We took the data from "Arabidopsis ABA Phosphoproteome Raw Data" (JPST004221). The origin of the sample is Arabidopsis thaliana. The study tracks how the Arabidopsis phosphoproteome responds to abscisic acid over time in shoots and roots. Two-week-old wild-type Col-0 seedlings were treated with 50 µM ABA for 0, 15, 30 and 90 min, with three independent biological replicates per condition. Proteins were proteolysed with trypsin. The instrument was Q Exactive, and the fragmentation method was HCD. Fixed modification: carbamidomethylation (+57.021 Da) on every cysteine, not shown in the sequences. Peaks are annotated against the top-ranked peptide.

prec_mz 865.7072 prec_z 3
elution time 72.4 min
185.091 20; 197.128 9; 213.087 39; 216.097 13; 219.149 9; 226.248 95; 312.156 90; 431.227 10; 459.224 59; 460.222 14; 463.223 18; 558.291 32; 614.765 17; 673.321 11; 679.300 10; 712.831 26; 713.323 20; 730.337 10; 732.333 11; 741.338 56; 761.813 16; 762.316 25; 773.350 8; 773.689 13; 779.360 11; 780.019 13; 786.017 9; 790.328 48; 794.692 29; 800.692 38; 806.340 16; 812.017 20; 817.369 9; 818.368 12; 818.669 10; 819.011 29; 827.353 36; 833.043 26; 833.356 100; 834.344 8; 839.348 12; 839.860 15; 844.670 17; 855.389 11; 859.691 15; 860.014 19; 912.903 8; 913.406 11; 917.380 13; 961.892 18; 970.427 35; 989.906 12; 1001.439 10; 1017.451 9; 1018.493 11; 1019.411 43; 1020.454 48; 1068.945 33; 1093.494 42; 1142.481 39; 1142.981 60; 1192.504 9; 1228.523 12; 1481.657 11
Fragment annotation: 463.223 y4; 679.300 y6 +TD; 1001.439 y9 +HGQ; 761.813 y14^2+; 790.328 y15^2+ +G; 839.860 y16^2+ +V; 961.892 y18^2+ +DE; 1019.411 y19^2+ +D; 1068.945 y20^2+ +V; 1142.481 y21^2+ +F; 213.087 b2 +DP; 312.156 b3 +V; 459.224 b4 +F; 558.291 b5 +V; 673.321 b6 +D; 917.380 b8 +DE; 1228.523 y12-98; 614.765 y12-98^2+; 712.831 y14-98^2+; 1481.657 y15-98; 741.338 y15-98^2+; 855.389 y17-98^2+; 912.903 y18-98^2+; 970.427 y19-98^2+; 1093.494 y21-98^2+; 185.091 a2; 431.227 a4; 833.043 parent-98^3+; 197.128 internal PV; 762.316 y14^2+ isotope; 913.406 y18-98^2+ isotope; 1142.981 y21^2+ isotope
Putative IDs:
#1 DPVFVDDEVGPVGS[Phospho]THGQTDSSNR, probability 60%
#2 DPVFVDDEVGPVGST[Phospho]HGQTDSSNR, probability 35%